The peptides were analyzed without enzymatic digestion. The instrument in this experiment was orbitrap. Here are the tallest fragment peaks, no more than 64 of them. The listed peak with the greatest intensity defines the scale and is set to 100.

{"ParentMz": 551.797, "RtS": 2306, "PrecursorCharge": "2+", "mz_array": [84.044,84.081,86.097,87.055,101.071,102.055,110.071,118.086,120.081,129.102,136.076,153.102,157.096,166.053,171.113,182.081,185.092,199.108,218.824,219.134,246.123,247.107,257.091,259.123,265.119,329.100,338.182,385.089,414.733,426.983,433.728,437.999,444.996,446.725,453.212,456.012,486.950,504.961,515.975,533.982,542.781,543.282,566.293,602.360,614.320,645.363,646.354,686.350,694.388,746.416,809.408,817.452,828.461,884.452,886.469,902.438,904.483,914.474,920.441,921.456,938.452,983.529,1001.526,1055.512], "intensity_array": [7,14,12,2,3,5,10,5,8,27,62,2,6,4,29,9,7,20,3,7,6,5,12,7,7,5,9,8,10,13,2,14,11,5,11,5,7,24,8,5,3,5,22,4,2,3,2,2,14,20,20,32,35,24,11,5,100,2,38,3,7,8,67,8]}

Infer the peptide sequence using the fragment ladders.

For the precursor at m/z 551.797 in charge state 2+, the neutral mass is 1101.579 Da.

The y ladder begins at 19.018 (water plus a proton) and is read from the C-terminus:
y1 118.086: +99.068 = V
y2 219.134: +101.048 = T
y 645.363: +426.229 = a stretch of undetermined residues
y 746.416: +101.053 = T
y 817.452: +71.036 = A
y 904.483: +87.031 = S
y 1001.526: +97.043 = P
From the final y ion to the full peptide (MH+): 101.06 = T

Reading the b ions from the N-terminus, with a proton (1.007) as the start:
b2 199.108: +198.101 = a gap that fits P + T (order open)
b 614.320: +415.212 = a stretch of undetermined residues
b 884.452: +270.132 = a gap that fits N + R (order open)
Step from the final b ion to the whole peptide (MH+ - H2O): 200.12 = a gap that fits L/I + S, or T + V (order open)

Between the cleavages of b 614.320 and y 645.363, by the precursor mass: 156.09 = R

Together the steps give TPSATR<270.132>TV, with each open stretch written as its mass.

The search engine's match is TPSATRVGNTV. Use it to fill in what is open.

270.132: VGN, 270.133 by calculation
Its calculated mass is 1101.578 Da, and the precursor gives 1101.579.

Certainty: confident, 99%
Peak labels: [(904.483, "y(9)"), (1001.526, "y(10)"), (817.452, "y(8)"), (171.113, "a(2)"), (884.452, "b(9)"), (746.416, "y(7)"), (199.108, "b(2)"), (886.469, "y(9)-H2O"), (983.529, "y(10)-H2O"), (219.134, "y(2)"), (543.282, "precursor-NH3++"), (118.086, "y(1)"), (542.781, "precursor-H2O++"), (645.363, "y(6)"), (87.055, "imm N"), (614.320, "b(6)"), (433.728, "b(9)-H2O++")]